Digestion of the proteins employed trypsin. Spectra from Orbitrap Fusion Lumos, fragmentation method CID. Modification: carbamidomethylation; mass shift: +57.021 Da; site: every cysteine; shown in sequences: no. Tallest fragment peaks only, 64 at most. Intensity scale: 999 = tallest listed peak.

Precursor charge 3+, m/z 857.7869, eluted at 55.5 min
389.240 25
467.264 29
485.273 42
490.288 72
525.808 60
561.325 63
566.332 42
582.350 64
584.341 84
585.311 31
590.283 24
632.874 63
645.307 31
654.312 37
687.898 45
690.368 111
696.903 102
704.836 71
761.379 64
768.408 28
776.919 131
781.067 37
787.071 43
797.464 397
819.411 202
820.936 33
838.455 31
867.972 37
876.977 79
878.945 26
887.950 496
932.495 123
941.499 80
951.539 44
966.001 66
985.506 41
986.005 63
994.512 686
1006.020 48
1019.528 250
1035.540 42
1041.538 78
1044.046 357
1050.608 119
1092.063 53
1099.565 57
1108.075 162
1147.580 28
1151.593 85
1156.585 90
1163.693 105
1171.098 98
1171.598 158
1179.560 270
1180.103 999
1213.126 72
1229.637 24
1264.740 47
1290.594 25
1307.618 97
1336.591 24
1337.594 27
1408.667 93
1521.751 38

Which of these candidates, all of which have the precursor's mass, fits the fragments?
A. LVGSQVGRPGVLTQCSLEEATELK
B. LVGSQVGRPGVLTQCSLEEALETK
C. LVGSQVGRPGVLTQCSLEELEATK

Choose A, LVGSQVGRPGVLTQCSLEEATELK. Series b and y, matched ions: 42 for A, 39 for B and 37 for C.

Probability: 99%
Fragment assignments:
* 1180.103 = y(22)(2+)
* 994.512 = y(18)(2+)
* 887.950 = y(16)(2+)
* 797.464 = b(8)
* 1044.046 = y(19)(2+)
* 1179.560 = y(10)
* 1019.528 = y(9)
* 819.411 = y(7)
* 1108.075 = y(20)(2+)
* 1171.598 = y(22)-17(2+)
* 776.919 = b(15)(2+)
* 932.495 = y(8)
* 1050.608 = b(11)
* 690.368 = y(6)
* 1163.693 = b(12)
* 696.903 = b(14)(2+)
* 1171.098 = y(22)-18(2+)
* 1307.618 = y(11)
* 1408.667 = y(12)
* 1156.585 = b(22)(2+)
* 1151.593 = y(21)(2+)
* 584.341 = b(6)
* 941.499 = b(18)(2+)
* 876.977 = b(17)(2+)
* 1041.538 = b(20)(2+)
* 1213.126 = b(23)(2+)
* 490.288 = y(4)
* 704.836 = y(12)(2+)
* 966.001 = y(17)(2+)
* 761.379 = y(13)(2+)
* 582.350 = b(12)(2+)
* 632.874 = b(13)(2+)
* 986.005 = y(18)-17(2+)
* 561.325 = y(5)
* 525.808 = b(11)(2+)
* 1099.565 = y(20)-17(2+)
* 1092.063 = b(21)(2+)
* 1006.020 = b(19)(2+)
* 1264.740 = b(13)
* 687.898 = b(14)-18(2+)
* 951.539 = b(10)
* 787.071 = y(22)(3+)
* 485.273 = b(5)
* 566.332 = b(6)-18
* 1035.540 = y(19)-17(2+)
* 985.506 = y(18)-18(2+)
* 1521.751 = y(13)
* 867.972 = b(17)-18(2+)
* 654.312 = y(11)(2+)
* 645.307 = y(11)-18(2+)
* 467.264 = b(5)-18
* 768.408 = b(15)-17(2+)
* 1147.580 = b(22)-18(2+)
* 878.945 = y(16)-18(2+)
* 389.240 = y(3)
* 1290.594 = y(11)-17
* 1229.637 = y(23)(2+)
* 590.283 = y(10)(2+)